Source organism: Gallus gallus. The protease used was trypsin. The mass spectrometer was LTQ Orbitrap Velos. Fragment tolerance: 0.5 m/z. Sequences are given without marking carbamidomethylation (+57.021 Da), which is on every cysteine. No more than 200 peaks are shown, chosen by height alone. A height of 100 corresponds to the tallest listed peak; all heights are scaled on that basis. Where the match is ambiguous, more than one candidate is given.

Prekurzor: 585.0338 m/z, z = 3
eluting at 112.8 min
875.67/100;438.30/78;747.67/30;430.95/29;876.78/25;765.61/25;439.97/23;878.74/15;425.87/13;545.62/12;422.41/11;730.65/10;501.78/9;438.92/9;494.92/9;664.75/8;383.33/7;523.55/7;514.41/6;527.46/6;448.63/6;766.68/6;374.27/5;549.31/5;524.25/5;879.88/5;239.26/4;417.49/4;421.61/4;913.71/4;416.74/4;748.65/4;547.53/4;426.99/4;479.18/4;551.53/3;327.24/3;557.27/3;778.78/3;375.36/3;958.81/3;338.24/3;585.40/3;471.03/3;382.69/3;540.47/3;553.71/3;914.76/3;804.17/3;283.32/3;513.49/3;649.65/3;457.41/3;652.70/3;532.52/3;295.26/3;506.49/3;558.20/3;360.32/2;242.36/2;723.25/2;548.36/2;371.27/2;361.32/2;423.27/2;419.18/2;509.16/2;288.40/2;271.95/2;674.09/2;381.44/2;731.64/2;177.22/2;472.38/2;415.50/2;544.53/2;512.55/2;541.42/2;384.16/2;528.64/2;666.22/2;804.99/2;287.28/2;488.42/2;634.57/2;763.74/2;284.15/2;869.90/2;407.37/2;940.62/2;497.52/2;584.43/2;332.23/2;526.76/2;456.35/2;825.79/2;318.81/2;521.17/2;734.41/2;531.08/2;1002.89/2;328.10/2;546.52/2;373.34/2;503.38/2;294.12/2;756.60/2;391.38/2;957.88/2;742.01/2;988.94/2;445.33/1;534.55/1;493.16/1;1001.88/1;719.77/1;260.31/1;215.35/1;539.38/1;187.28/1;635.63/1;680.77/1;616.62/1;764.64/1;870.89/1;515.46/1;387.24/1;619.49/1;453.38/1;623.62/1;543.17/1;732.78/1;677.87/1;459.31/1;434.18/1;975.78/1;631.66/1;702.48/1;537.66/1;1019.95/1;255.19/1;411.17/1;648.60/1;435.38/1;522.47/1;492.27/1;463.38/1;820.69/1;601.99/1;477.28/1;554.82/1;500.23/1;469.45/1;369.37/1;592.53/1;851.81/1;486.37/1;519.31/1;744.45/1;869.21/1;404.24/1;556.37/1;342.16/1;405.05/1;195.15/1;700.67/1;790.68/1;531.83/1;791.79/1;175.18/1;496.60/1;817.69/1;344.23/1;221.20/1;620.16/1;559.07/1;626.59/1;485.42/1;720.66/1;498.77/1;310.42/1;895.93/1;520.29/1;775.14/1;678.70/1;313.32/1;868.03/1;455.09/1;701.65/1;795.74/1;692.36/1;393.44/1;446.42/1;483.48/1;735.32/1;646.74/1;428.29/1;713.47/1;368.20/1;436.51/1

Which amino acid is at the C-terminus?
It is lysine (K).

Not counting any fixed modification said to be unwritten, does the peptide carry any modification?
None.

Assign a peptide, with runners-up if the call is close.
1. IKLPVITIPEELFLK [0.99]

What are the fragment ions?
* 430.95 = b8-H2O++
* 438.30 = y7++
* 439.97 = b8++
* 494.92 = y8++
* 545.62 = y9++
* 551.53 = b5+
* 649.65 = y5+
* 765.61 = b7+
* 766.68 = b7+ M+1
* 875.67 = y7+
* 876.78 = y7+ M+1
* 878.74 = b8+
* 879.88 = b8+ M+1

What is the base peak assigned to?
The signal at m/z 875.67 is annotated y7+: the last 7 residues (PEELFLK), charge 1+.